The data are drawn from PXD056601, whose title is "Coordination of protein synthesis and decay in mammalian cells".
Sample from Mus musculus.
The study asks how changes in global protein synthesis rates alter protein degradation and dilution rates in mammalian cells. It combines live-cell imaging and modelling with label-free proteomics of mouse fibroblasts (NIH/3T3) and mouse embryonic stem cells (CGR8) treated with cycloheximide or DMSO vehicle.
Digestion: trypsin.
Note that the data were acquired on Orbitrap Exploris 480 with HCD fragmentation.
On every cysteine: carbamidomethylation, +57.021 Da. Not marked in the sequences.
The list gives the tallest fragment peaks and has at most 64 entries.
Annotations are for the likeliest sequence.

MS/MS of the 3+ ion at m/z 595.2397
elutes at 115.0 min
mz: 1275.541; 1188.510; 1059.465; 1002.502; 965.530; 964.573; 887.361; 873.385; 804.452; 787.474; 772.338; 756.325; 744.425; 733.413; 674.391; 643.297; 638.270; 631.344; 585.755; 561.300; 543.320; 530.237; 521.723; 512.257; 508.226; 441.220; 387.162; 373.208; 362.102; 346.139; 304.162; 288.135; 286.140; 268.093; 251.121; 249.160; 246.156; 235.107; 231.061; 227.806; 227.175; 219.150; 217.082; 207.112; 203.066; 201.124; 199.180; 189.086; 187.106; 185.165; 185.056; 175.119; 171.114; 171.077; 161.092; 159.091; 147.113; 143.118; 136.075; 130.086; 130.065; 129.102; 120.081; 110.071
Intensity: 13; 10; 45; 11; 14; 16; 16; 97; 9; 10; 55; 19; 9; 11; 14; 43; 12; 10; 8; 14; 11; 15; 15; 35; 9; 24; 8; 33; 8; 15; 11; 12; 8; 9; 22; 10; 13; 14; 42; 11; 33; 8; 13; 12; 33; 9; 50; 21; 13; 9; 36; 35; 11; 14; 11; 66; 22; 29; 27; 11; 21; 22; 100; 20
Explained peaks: imm(H) at 110.071, imm(F) at 120.081, imm(W) at 159.091, y1 at 175.119, internal-SE-28 at 189.086, a2 at 203.066, internal-FS-28 at 207.112, internal-SE at 217.082, b2 at 231.061, internal-FS at 235.107, internal-WT at 288.135, y2 at 304.162, b3 at 362.102, y3 at 441.220, y4 at 512.257, y8-17^2 at 521.723, y8^2 at 530.237, y9-18^2 at 585.755, y10^2 at 638.270, y5 at 643.297, y6 at 772.338, y7 at 873.385, y8 at 1059.465, y9 at 1188.510, y10 at 1275.541
Ranking: {"DDMFSEWTEMAHER": "secure, 99%"}
Formula: C75H106N20O27S2 | Theoretical neutral mass: 1782.6978 Da | Explained intensity: 55% | Backbone bonds with an ion: 12 of 13 | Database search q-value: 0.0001 | Source protein: Protein wntless homolog (Wls, Q6DID7) | Protein positions: 142-155 | Stretches of unproven order: none